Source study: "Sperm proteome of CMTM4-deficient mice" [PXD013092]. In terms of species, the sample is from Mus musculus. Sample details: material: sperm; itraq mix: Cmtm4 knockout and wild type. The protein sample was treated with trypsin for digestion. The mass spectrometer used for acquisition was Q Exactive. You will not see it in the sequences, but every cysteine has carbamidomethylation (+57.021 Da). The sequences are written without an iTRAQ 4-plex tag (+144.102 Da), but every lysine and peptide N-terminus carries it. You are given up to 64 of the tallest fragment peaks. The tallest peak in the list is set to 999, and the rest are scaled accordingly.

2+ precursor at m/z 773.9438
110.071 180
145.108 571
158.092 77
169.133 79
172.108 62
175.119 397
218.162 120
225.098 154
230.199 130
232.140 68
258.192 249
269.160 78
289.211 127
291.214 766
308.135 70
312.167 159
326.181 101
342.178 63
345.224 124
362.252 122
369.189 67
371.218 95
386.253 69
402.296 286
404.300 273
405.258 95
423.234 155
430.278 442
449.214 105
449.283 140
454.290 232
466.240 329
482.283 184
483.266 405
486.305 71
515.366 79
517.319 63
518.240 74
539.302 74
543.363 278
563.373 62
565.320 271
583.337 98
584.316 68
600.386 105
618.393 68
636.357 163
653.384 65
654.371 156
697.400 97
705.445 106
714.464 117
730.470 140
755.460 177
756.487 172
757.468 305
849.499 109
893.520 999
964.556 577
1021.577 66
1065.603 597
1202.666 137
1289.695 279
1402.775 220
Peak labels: y1 (175.119) | y2 (232.140) | y5 (483.266) | y6 (584.316) | y7 (697.400) | y9 (893.520) | y10 (964.556) | y11 (1065.603) | y12 (1202.666) | y13 (1289.695) | b1 (258.192) | b2 (345.224) | b3 (482.283) | b4 (583.337) | b5 (654.371) | y1-17 (158.092) | y3-17 (312.167) | y4-17 (369.189) | y5-17 (466.240) | b4-18 (565.320) | b5-18 (636.357) | a1 (230.199) | a3 (454.290) | internal SH (225.098) | imm H (110.071) | whole tag (145.108)
Best match: LSHTAPVLTPGPGR
Est. probability: 99%
Elemental formula: C66[13C]3H115N20[15N]O19
Precursor error: -1.2 ppm
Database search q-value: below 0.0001
From protein: Ciliary microtubule associated protein 1B (Cimap1b, Q5M8M2)
Taxon: Mus musculus
Stretches of unproven order: P6-V7, P10-P12